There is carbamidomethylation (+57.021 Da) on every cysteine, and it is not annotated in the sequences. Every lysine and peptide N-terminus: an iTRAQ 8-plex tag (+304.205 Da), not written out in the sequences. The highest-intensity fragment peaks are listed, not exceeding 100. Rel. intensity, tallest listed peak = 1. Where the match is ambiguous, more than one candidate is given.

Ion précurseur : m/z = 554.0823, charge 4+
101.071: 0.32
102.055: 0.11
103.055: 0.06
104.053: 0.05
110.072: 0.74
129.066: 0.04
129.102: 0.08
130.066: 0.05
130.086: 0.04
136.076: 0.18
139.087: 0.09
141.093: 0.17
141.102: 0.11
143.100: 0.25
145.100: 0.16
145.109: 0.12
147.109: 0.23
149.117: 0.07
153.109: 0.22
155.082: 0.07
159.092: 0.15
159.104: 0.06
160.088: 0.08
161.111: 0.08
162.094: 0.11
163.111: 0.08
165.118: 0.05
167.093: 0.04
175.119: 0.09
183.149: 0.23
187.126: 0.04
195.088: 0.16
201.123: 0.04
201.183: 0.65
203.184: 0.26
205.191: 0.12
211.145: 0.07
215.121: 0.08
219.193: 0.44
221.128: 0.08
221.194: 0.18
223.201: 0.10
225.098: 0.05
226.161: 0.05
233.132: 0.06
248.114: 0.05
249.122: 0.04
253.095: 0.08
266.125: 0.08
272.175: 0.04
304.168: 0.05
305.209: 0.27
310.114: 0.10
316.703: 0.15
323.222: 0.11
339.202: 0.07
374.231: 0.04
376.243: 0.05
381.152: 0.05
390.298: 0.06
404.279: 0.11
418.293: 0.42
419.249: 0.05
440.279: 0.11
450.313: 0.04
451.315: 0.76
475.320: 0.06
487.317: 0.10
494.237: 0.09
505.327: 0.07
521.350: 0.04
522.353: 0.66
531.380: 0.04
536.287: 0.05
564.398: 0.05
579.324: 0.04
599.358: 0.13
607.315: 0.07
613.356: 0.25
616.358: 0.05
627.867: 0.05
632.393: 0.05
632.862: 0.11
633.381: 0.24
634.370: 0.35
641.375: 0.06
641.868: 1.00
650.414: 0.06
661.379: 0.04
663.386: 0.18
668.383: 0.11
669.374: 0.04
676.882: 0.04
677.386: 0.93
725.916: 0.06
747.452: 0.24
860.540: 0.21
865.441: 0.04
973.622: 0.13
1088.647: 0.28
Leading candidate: ISEILLDHGAPIQAK
ID confidence: 0.99
Close rivals: -
PTMs: only the fixed ones
Chemical formula: C86[13C]14H169N25[15N]2O28
Monoisotopic mass: 2212.3041 Da
Error: -1.8 ppm
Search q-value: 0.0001
Protein: Ankyrin-1 (ANK1, P16157)
Protein's organism: Homo sapiens
Neutral mass: 2212.300 Da
Order taken from the database: none
Labelled peaks: {"Imm-Q": 101.07, "Imm-E": 102.06, "Imm-H": 110.07, "int. GA": 129.07, "int. HG-CO": 167.09, "int. PI-CO": 183.15, "int. HG": 195.09, "int. PI": 211.15, "y1++": 226.16, "int. HGA": 266.13, "tag ion": 305.21, "int. DHG": 310.11, "int. PIQ": 339.20, "int. DHGA": 381.15, "a1": 390.30, "b1": 418.29, "y1": 451.32, "b2-H2O": 487.32, "b2": 505.33, "y2": 522.35, "b8++": 613.36, "b3-H2O": 616.36, "b9-H2O++": 632.86, "y3-NH3": 633.38, "b3": 634.37, "b9++": 641.87, "y3": 650.41, "b10-H2O++": 668.38, "b10++": 677.39, "b11++": 725.92, "b4": 747.45, "b5": 860.54, "b6": 973.62, "b7": 1088.65}

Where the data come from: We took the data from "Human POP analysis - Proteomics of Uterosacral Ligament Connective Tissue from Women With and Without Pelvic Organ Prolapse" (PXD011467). The sample is from Homo sapiens. Sample details: material: uterosacral ligament connective tissue. The sample was digested using trypsin. The peptides were measured on Q Exactive.